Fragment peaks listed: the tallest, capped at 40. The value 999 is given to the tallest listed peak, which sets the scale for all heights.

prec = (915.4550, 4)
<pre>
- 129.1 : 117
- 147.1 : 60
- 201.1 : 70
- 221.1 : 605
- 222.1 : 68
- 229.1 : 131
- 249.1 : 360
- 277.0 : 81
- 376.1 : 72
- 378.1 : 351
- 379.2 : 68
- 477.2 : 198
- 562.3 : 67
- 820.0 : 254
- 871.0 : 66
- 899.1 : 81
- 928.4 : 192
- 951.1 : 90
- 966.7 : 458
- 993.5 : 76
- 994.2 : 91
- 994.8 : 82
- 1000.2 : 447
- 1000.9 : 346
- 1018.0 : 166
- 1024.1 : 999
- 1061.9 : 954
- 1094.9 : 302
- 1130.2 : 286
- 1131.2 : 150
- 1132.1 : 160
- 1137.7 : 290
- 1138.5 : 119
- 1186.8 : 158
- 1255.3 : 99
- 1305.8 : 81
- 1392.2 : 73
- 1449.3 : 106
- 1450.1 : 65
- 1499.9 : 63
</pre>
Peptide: TFEVLATN(deam)GDTHLGGEDFDSRLINYLVEEFKK
P(correct): 0.75
Competing matches: TFEVLATNGDTHLGGEDFDSRLINYLVEEFKK picked at isotope +1, 0.10
Ions assigned for the first candidate: 129.1 is y1-H2O, 147.1 is y1, 221.1 is a2, 249.1 is b2, 378.1 is b3, 379.2 is b3 isotope, 477.2 is b4, 562.3 is a5, 820.0 is y13++, 928.4 is y24+++, 951.1 is y15++, 966.7 is y25+++, 994.2 is y26-H2O+++ or b27+++, 1000.2 is y26+++, 1018.0 is y27-H2O+++, 1024.1 is y27+++, 1061.9 is y28+++, 1094.9 is y29+++, 1130.2 is y19++, 1137.7 is y30+++, 1186.8 is y20++ or y31+++, 1255.3 is y21++, 1305.8 is y22++, 1449.3 is y25++, 1499.9 is y26++

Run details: Digestion of the proteins employed trypsin. Setup: Orbitrap Fusion, HCD. Fragment masses are of low resolution, good to about 0.5 m/z.